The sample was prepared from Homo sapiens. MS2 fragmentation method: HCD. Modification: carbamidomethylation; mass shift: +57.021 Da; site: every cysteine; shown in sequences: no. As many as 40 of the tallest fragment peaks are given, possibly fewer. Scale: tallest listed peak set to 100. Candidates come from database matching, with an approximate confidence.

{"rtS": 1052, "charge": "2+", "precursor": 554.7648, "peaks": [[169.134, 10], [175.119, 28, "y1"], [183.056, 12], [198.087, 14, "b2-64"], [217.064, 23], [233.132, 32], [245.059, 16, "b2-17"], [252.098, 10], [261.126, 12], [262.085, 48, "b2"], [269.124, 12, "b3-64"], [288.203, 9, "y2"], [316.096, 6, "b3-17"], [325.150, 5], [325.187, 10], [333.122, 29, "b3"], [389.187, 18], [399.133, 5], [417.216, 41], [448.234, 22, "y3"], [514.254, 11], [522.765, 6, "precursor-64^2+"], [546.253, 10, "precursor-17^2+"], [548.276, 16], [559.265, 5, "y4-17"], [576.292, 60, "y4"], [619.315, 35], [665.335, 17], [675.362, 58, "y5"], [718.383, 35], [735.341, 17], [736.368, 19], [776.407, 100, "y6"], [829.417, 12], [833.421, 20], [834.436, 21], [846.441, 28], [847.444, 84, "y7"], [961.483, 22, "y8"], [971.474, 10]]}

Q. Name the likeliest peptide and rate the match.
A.
1. M(ox)NATVQCIR (confidence 99%)
Likely co-fragmented peptide: M(ox)LQVASQASR/2 at m/z 553.78, with 261.13 = b2; 389.19 = b3; 548.28 = y5; 619.32 = y6; 718.38 = y7; 846.44 = y8